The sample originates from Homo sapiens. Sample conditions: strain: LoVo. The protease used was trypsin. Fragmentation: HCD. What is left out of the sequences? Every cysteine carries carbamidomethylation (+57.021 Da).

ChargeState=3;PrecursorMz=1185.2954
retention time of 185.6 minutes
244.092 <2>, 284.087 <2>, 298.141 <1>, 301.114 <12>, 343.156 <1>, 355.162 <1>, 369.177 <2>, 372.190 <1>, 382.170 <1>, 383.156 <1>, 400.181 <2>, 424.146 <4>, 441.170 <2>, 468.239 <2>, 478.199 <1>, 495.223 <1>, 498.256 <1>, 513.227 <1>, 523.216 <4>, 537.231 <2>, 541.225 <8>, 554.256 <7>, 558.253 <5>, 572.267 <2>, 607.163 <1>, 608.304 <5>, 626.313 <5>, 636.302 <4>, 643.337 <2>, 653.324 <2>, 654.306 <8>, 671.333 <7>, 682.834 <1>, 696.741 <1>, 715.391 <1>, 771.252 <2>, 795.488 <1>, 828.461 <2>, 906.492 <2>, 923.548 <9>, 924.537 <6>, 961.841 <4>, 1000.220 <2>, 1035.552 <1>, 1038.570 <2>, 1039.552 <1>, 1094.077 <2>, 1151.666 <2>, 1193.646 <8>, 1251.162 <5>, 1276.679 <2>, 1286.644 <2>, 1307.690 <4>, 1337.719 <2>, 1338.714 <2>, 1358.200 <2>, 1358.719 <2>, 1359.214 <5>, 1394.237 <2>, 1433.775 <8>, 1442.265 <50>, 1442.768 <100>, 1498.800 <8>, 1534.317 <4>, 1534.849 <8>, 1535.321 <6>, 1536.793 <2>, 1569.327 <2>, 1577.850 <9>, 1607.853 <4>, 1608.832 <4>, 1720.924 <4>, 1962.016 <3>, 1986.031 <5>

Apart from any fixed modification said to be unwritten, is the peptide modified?
None.

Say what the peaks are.
mz,ion
1442.768,y26(2+) isotope
1442.265,y26(2+)
301.114,b3
1577.850,y29(2+)
923.548,y7
1193.646,y21(2+)
654.306,b7-17
1498.800,y27(2+)
1433.775,y26-17(2+)
541.225,b6-17
671.333,b7
1251.162,y22(2+)
558.253,b6
1986.031,y17
1534.317,y28(2+)
1720.924,y15
1607.853,y14
1307.690,y23(2+)
284.087,b3-17
653.324,b7-18
1536.793,y13
400.181,b4
1338.714,y11 isotope
1337.719,y11
1151.666,y9
1569.327,y29-17(2+)
643.337,a7
244.092,internal-NE
1358.200,y24(2+)
1038.570,y8
383.156,b4-17
1035.552,b11-18
795.488,y6
498.256,internal-PATLD
382.170,b4-18
372.190,a4

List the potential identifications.
#1 GNEVSALPATLDSLSIHQLAAQGELDQLKEHLR 0.99

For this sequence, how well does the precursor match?
Computed m/z 1185.2918, giving +3.0 ppm error.

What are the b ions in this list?
b3, b4, b6 and b7.